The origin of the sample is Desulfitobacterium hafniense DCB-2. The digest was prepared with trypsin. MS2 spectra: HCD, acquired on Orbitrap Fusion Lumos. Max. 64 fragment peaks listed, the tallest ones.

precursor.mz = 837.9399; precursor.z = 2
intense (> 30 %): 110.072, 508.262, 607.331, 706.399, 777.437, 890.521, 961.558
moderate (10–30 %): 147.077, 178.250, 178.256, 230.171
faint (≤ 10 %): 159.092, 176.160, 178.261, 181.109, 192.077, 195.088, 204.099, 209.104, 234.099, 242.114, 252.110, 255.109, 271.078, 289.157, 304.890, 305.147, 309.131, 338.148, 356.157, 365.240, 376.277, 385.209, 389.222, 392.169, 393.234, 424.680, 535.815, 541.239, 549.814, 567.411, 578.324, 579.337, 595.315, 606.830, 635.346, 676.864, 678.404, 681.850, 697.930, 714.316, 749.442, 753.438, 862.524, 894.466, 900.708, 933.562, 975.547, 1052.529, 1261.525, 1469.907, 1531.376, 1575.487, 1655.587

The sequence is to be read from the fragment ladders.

The precursor has m/z 837.9399 and charge 2+, which gives a neutral mass of 1673.865 Da.

The y ions, taken from the C-terminus, build up from water plus a proton (19.018):
y1 147.077: +128.059 = Q
y2 204.099: +57.022 = G
y3 305.147: +101.048 = T
y? 714.316: +409.169 = a gap, not read here
What is left from the last y ion to MH+: 960.56 = a gap, not read here

From the N-terminus, the b series, with one proton (1.007) as its origin:
b1 393.234: +392.227 = Y with the terminal +229.16
b2 508.262: +115.028 = D
b3 607.331: +99.069 = V
b4 706.399: +99.068 = V
b5 777.437: +71.038 = A
b6 890.521: +113.084 = L/I
b7 961.558: +71.037 = A

Together the steps give [TMT6plex]-YDVVALA[409.169]TGQ, with each open stretch written as its mass. Mass does not tell L from I, so L stands for either.

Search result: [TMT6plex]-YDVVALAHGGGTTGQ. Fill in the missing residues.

The gap of 409.169 is HGGGT, calculated 409.171.
Whole peptide: calculated 1673.858 Da, measured 1673.865.

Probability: 0.99
Identified fragments:
110.072: imm H
147.077: y1
181.109: int AH-CO
195.088: int HG
204.099: y2
209.104: int AH
230.171: cleaved tag
252.110: int HGG
305.147: y3
309.131: int HGGG
365.240: a1
385.209: int DVVA
393.234: b1
508.262: b2
549.814: b8²⁺
578.324: b9²⁺
579.337: a3
606.830: b10²⁺
607.331: b3
635.346: b11²⁺
676.864: b12-H2O²⁺
678.404: a4
706.399: b4
714.316: y8
749.442: a5
777.437: b5
862.524: a6
890.521: b6
933.562: a7
961.558: b7